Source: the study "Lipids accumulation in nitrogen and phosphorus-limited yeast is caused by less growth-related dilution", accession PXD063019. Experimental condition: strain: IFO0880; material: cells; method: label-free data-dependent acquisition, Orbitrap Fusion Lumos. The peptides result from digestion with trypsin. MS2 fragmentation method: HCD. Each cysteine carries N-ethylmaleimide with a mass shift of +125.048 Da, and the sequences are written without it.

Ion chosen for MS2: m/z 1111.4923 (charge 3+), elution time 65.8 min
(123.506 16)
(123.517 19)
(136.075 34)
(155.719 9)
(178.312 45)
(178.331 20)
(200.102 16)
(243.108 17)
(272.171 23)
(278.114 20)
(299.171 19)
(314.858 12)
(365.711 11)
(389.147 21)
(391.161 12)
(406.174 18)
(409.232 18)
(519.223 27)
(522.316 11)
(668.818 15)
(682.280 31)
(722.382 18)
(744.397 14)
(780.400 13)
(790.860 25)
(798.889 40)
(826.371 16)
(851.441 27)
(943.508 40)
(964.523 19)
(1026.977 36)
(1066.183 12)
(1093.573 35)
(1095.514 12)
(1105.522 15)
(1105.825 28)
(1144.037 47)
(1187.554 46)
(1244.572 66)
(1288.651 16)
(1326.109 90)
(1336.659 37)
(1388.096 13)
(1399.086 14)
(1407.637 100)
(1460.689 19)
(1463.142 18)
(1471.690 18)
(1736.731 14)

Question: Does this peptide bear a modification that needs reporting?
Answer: Yes, it bears acetylation on the N-terminus.

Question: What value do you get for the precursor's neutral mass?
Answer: 3331.455 Da, from (m/z − 1.00728) × 3.

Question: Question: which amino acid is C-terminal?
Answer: Arginine, R.

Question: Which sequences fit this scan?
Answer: (ac)-AYNQYYNSPHPGGMNPYGGEELAEEIHPR
Posterior probability: 99%
Other contenders: none

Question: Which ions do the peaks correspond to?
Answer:
y2	272.171
y3	409.232
y4	522.316
y6	780.400
y7	851.441
y8	964.523
y9	1093.573
y12	1336.659
y14^2	798.889
y19^2	1026.977
y20^2	1095.514
y21^2	1144.037
y22^2	1187.554
y23^2	1244.572
y24^2	1326.109
y25^2	1407.637
y26^2	1471.690
b3	391.161
b4	519.223
b5	682.280
b15	1736.731
y26-17^2	1463.142
p-17^3	1105.825
int(NQ)	243.108
int(YN)	278.114
int(YNQ)	406.174
imm Y	136.075

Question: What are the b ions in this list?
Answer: b3, b4, b5 and b15.

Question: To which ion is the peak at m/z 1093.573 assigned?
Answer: m/z 1093.573 is y9: the last 9 residues (ELAEEIHPR), charge 1+.